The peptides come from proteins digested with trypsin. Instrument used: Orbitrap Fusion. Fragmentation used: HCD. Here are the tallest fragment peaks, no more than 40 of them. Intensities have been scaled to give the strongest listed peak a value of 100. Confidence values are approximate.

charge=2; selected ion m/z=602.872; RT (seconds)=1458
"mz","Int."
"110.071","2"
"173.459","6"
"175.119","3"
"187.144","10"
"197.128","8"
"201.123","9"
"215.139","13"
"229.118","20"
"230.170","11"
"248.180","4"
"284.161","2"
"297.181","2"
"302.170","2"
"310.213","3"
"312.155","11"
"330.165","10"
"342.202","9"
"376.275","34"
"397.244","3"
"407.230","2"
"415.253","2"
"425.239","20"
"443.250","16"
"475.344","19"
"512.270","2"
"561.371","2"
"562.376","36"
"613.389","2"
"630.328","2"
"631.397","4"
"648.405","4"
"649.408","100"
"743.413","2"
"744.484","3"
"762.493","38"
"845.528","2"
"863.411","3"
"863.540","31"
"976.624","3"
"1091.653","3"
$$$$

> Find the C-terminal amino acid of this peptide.
K (lysine).

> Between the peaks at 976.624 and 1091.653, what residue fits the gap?
Measured gap 115.029 versus residue mass 115.027: a match to aspartate (D).

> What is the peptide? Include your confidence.
#1 IDITLSSVK(+229.16) (prob. 99%)

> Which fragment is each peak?
187.144 = int IT-CO; 197.128 = int IT-H2O; 201.123 = a2+; 215.139 = int IT; 229.118 = b2+; 230.170 = intact tag; 284.161 = int TLS-H2O; 302.170 = int TLS; 312.155 = int DIT-H2O; 330.165 = int DIT; 342.202 = b3+; 376.275 = y1+; 415.253 = a4+; 425.239 = b4-H2O+; 443.250 = b4+; 475.344 = y2+; 562.376 = y3+; 631.397 = y4-H2O+; 649.408 = y4+; 744.484 = y5-H2O+; 762.493 = y5+; 845.528 = y6-H2O+; 863.540 = y6+; 976.624 = y7+; 1091.653 = y8+